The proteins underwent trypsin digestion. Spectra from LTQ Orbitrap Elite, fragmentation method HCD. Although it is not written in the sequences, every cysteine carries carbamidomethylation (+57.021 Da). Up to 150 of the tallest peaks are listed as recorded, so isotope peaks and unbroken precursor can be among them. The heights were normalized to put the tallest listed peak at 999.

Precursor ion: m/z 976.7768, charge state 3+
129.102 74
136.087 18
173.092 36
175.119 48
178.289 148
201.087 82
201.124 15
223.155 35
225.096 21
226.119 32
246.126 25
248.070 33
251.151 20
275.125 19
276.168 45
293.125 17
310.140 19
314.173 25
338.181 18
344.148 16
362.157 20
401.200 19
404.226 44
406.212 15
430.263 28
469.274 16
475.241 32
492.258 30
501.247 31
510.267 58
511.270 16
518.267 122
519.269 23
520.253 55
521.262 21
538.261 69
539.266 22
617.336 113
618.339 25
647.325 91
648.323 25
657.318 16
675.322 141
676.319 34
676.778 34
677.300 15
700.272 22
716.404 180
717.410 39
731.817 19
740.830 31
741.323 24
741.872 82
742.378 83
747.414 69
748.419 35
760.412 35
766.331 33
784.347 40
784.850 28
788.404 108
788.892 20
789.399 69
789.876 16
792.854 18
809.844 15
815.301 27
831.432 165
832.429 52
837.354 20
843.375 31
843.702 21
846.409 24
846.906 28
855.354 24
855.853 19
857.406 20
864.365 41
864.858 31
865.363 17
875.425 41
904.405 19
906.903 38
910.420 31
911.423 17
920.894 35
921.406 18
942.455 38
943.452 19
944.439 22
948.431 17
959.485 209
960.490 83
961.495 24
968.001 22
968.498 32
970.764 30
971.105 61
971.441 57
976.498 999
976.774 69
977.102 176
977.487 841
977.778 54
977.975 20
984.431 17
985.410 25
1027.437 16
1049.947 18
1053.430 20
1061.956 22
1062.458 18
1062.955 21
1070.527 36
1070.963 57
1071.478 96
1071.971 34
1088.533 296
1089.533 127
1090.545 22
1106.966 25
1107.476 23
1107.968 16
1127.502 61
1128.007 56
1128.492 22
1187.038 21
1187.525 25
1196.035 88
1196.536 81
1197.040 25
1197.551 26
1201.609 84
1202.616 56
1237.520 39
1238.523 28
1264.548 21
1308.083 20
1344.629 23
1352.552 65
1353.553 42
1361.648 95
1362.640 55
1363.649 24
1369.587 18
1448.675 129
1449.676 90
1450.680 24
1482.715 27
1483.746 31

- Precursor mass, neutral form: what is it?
  2927.309 Da, i.e. (m/z − 1.00728) × 3.

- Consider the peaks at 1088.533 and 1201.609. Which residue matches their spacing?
  A gap of 113.076 fits leucine or isoleucine (L/I), residue mass 113.084.

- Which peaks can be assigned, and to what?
  - y1 +R, 175.119
- y2 +T, 276.168
- y3 +Q, 404.226
- y4 +N, 518.267
- y5 +V, 617.336
- y6 +V, 716.404
- y7 +D, 831.432
- y8 +Q, 959.485
- y9 +E, 1088.533
- y10 +I, 1201.609
- y11 +C, 1361.648
- y12 +S, 1448.675
- y13²⁺ +K, 788.892
- y14²⁺ +D, 846.409
- y17²⁺ +SCD, 1027.437
- y18²⁺ +S, 1070.963
- y19²⁺ +I, 1127.502
- y20²⁺ +H, 1196.035
- y21²⁺ +H, 1264.548
- y22²⁺ +S, 1308.083
- b2 +AE, 201.087
- b3 +I, 314.173
- b4 +S, 401.200
- b5 +H, 538.261
- b6 +H, 675.322
- b7 +I, 788.404
- b8 +S, 875.425
- b11 +SCD, 1237.520
- b12 +D, 1352.552
- b12²⁺, 676.778
- b13²⁺ +K, 740.830
- b14²⁺ +S, 784.347
- b15²⁺ +C, 864.365
- b16²⁺ +I, 920.894
- b17²⁺ +E, 985.410
- b19²⁺ +QD, 1106.966
- y4-NH3, 501.247
- y8-NH3, 942.455
- y9-H2O, 1070.527
- y11-NH3, 1344.629
- y18-H2O²⁺, 1061.956
- y20-H2O²⁺, 1187.038
- b5-H2O, 520.253
- b6-H2O, 657.318
- b13-H2O²⁺, 731.817
- b15-H2O²⁺, 855.354
- a2, 173.092
- a5, 510.267
- a6, 647.325
- a7, 760.412
- prec-H2O³⁺, 970.764
- prec-NH3³⁺, 971.105
- prec³⁺, 976.774
- IS internal, 201.124
- HI-CO internal, 223.155
- SH internal, 225.096
- SC internal, 248.070
- HI internal, 251.151
- HH internal, 275.125
- ISH internal, 338.181
- SHH-H2O internal, 344.148
- SHH internal, 362.157
- ISHH internal, 475.241
- a5 iso1, 511.270
- y4 iso1, 519.269
- b5 iso1, 539.266
- y5 iso1, 618.339
- a6 iso1, 648.323
- b6 iso1, 676.319
- y6 iso1, 717.410
- b14²⁺ iso1, 784.850
- y7 iso1, 832.429
- y14²⁺ iso1, 846.906
- b15-H2O²⁺ iso1, 855.853
- y8-NH3 iso1, 943.452
- y8 iso1, 960.490
- y8 iso2, 961.495
- prec-NH3³⁺ iso1, 971.441
- prec³⁺ iso1, 977.102
- y18-H2O²⁺ iso1, 1062.458
- y18-H2O²⁺ iso2, 1062.955
- y9 iso1, 1089.533
- y9 iso2, 1090.545
- b19²⁺ iso1, 1107.476
- b19²⁺ iso2, 1107.968
- y19²⁺ iso1, 1128.007
- y20²⁺ iso1, 1196.536
- y20²⁺ iso2, 1197.040
- y20²⁺ iso3, 1197.551
- y10 iso1, 1202.616
- b11 iso1, 1238.523
- b12 iso1, 1353.553
- y11 iso1, 1362.640
- y11 iso2, 1363.649
- y12 iso1, 1449.676
- y12 iso2, 1450.680

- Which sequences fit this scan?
  AEISHHISSCDDKSCIEQDVVNQTR, probability 0.99